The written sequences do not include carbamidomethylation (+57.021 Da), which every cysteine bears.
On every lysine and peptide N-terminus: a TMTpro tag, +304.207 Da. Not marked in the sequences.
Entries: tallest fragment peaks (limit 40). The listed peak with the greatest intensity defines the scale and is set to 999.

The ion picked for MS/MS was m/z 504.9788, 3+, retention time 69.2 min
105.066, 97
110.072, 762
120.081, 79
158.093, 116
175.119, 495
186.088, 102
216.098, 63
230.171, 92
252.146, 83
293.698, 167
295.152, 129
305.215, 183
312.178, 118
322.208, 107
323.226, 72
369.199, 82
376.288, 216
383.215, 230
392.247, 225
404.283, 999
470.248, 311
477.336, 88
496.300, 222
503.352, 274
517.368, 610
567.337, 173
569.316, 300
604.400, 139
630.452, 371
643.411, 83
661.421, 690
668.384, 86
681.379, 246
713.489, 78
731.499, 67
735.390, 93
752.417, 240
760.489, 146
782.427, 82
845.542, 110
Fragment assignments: 175.119 is y1 +R, 312.178 is y2 +H, 369.199 is y3 +G, 470.248 is y4 +T, 569.316 is y5 +V, 668.384 is y6 +V, 782.427 is y7 +N, 404.283 is b1 +V, 517.368 is b2 +L, 630.452 is b3 +L, 731.499 is b4 +T, 845.542 is b5 +N, 158.093 is y1-NH3, 295.152 is y2-NH3, 713.489 is b4-H2O, 376.288 is a1, 216.098 is TN internal, 110.072 is Imm-H, 305.215 is cleaved tag
Call: VLLTNVVTGHR, firm, 99%
Error: +2.5 ppm
Intensity explained: 59%
Bond coverage: 10 of 10
Protein: DDB1- and CUL4-associated factor 4 (DCAF4, Q8WV16)
Position in protein: 308-318
Precursor neutral mass: 1511.915 Da
Order not fixed by the main ion series: none

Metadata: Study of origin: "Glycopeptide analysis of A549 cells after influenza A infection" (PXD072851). Cells lysed in strong lysis buffer, trypsin digestion, TMT labelling, glycopeptide enrichment with phenylboronic acid beads (glyco proteome), off-line pre-fractionation, nano-LC-MS/MS on Orbitrap (Q Exactive Plus / Exploris 480). Experimental condition: organism: Homo sapiens; influenza A virus; strain: A549; material: cells; fraction: F14. Protease: trypsin. Fragmentation: HCD.